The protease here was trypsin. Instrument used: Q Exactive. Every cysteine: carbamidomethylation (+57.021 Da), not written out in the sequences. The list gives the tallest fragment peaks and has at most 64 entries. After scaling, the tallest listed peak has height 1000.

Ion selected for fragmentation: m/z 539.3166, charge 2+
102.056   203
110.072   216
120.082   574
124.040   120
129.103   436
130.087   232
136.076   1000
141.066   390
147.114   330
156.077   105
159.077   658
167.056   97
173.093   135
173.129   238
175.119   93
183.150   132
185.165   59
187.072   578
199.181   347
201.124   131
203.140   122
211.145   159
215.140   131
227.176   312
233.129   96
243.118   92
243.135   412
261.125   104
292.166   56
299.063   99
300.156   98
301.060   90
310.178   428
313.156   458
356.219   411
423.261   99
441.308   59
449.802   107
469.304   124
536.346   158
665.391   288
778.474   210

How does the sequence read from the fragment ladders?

Converting the precursor at m/z 539.3166 (2+) to neutral mass gives 1076.619 Da.

For the y series, read from the C-terminus and start from water plus a proton (19.018):
y1 147.114: +128.096 = K
y2 310.178: +163.064 = Y
y3 423.261: +113.083 = L/I
y4 536.346: +113.085 = L/I
y5 665.391: +129.045 = E
y6 778.474: +113.083 = L/I
Between the last y ion and the whole peptide (MH+): 299.15 = tentatively L/I + W, order unknown

b ions, from the N-terminus, starting at a proton (1.007):
b 187.072: +186.065 = tentatively W, or A + D, or E + G, order unknown
b 300.156: +113.084 = L/I

Result: [gap 186.065]LLELLYK, incomplete where a mass is shown. I and L are not distinguished.

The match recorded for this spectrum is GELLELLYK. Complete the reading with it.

186.065 = GE (calculated 186.064)
Peptide mass: 1076.612 Da (calculated).

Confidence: 0.99
Assignments: imm(Y) = 136.076; a2 = 159.077; b2 = 187.072; y1-H2O = 129.103; y2 = 310.178; int. EL = 243.135; int. ELL = 356.219; int. LL-CO = 199.181; y1 = 147.114; int. LL = 227.176; y5 = 665.391; y1-NH3 = 130.087; y6 = 778.474; imm(E) = 102.056; y4 = 536.346; int. EL-CO = 215.140; int. LLEL = 469.304; y3 = 423.261; b3 = 300.156; y2-H2O = 292.166